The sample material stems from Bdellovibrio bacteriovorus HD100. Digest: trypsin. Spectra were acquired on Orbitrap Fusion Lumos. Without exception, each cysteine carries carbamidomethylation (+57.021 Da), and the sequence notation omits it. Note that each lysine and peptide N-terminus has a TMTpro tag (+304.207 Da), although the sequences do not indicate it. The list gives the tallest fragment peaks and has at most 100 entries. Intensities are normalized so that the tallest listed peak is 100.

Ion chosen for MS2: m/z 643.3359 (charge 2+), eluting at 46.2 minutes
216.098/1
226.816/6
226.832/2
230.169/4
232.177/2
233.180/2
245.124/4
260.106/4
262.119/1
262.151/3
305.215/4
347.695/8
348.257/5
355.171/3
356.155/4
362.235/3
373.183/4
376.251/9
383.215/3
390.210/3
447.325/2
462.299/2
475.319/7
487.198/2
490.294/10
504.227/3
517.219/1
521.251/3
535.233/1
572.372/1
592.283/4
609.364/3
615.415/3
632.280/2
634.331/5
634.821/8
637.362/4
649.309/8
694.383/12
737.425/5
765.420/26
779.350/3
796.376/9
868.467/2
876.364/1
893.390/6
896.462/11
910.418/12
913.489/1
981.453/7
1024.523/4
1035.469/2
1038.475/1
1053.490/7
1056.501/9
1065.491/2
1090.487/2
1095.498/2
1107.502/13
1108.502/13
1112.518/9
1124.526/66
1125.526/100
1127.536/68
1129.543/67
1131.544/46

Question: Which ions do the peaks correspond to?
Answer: 262.151 y2 +SR, 390.210 y3 +Q, 521.251 y4 +M, 592.283 y5 +A, 649.309 y6 +G, 796.376 y7 +F, 910.418 y8 +N, 376.251 b1 +A, 490.294 b2 +N, 637.362 b3 +F, 694.383 b4 +G, 765.420 b5 +A, 896.462 b6 +M, 1024.523 b7 +Q, 245.124 y2-NH3, 373.183 y3-NH3, 504.227 y4-NH3, 632.280 y6-NH3, 779.350 y7-NH3, 893.390 y8-NH3, 348.257 a1, 462.299 a2, 609.364 a3, 737.425 a5, 868.467 a6, 634.331 p-H2O^2, 634.821 p-NH3^2, 260.106 internal GAM, 305.215 whole tag

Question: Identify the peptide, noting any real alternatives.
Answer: ANFGAMQSR, probability 99%

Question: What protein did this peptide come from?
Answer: Flagellin (AZI86_09405, A0A150WRX7), residues 204 to 212; the same sequence is also encoded elsewhere (other genes: 2).

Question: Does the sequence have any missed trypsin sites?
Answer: No missed sites.

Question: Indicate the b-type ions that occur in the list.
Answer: b1, b2, b3, b4, b5, b6 and b7.

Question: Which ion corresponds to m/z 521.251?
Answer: At m/z 521.251 the ion is y4, which denotes the last 4 residues (MQSR), charge 1+.